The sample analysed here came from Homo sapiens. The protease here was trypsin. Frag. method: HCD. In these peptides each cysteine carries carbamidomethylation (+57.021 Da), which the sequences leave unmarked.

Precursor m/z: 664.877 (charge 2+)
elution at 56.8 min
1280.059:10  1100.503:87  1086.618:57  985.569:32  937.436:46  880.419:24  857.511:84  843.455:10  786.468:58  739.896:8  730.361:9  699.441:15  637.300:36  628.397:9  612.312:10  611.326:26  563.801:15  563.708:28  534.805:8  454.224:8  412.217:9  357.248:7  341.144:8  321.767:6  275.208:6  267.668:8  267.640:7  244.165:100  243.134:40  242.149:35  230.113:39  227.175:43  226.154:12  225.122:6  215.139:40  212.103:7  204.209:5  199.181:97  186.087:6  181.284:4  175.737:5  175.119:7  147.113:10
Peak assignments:
| m/z | ion |
|---|---|
| 147.113 | y1 |
| 244.165 | y2 |
| 357.248 | y3 |
| 628.397 | y6 |
| 699.441 | y7 |
| 786.468 | y8 |
| 857.511 | y9 |
| 985.569 | y10 |
| 1086.618 | y11 |
| 243.134 | b2 |
| 226.154 | y2-H2O |
| 534.805 | y11-H2O(2+) |
| 225.122 | b2-H2O |
| 454.224 | b4-H2O |
| 215.139 | a2 |
| 212.103 | internal-TQ-H2O |
| 230.113 | internal-TQ |
Possible identities:
* LQ[+0.9840]TQASATVAIPK, favoured, 65%
* LQTQASATVAIPK picked at isotope +1, outside chance, 35%
Source protein: Vigilin (HDLBP, Q00341) | Organism: Homo sapiens | Neutral mass: 1327.739 Da